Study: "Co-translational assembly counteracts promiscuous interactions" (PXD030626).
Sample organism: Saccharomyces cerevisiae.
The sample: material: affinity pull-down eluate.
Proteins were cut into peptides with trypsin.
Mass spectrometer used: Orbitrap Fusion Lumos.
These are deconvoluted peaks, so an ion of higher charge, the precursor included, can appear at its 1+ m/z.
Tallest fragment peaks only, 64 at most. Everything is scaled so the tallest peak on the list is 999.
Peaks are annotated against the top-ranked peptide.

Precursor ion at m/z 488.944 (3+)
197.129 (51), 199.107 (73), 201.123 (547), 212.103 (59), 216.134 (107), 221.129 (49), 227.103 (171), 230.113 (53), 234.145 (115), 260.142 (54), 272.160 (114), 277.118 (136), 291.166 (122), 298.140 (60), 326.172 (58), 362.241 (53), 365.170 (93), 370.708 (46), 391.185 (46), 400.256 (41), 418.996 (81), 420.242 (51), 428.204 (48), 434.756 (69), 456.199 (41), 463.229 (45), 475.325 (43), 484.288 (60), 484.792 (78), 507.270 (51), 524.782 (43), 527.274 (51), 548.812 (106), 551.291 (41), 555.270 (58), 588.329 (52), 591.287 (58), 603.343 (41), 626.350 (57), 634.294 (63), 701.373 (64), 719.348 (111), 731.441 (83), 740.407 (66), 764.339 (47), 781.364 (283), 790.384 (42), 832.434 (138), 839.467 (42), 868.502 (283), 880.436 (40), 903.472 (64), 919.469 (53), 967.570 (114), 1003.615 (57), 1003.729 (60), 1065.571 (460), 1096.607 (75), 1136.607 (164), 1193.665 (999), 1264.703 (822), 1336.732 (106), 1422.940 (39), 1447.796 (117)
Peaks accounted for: -
Best candidate: no peptide assigned
Observed mass: 1463.810 Da